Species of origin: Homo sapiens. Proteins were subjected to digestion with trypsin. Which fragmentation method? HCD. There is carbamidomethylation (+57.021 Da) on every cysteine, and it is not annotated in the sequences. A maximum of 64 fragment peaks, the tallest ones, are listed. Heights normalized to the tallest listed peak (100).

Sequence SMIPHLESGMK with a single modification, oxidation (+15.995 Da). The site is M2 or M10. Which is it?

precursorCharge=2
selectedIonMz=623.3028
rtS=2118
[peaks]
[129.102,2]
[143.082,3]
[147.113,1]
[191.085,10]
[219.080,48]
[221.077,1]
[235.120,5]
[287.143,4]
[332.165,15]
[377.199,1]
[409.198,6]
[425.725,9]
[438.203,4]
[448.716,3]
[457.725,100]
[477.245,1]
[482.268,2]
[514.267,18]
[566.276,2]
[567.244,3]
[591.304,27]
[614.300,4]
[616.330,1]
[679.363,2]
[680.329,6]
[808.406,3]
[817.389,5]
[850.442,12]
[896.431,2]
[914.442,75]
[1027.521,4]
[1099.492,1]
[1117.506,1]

A modification at M10 accounts for b2 at 219.080, y8 2+ at 457.725 and y8 at 914.442, whereas one at M2 does not. SMIPHLESGM(ox)K, modified at M10.

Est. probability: 99%
Matched peaks:
  147.113 y1
  438.203 y4
  567.244 y5
  680.329 y6
  817.389 y7
  409.198 y7 2+
  914.442 y8
  457.725 y8 2+
  1027.521 y9
  514.267 y9 2+
  219.080 b2
  332.165 b3
  566.276 b5
  679.363 b6
  808.406 b7
  1099.492 b10
  129.102 y1-H2O
  616.330 y6-CH4SO
  377.199 y7-CH4SO 2+
  850.442 y8-CH4SO
  896.431 y8-H2O
  425.725 y8-CH4SO 2+
  448.716 y8-H2O 2+
  482.268 y9-CH4SO 2+
  191.085 a2
  591.304 prec-CH4SO 2+
  614.300 prec-H2O 2+
  235.120 int(PH)
  477.245 int(PHLE)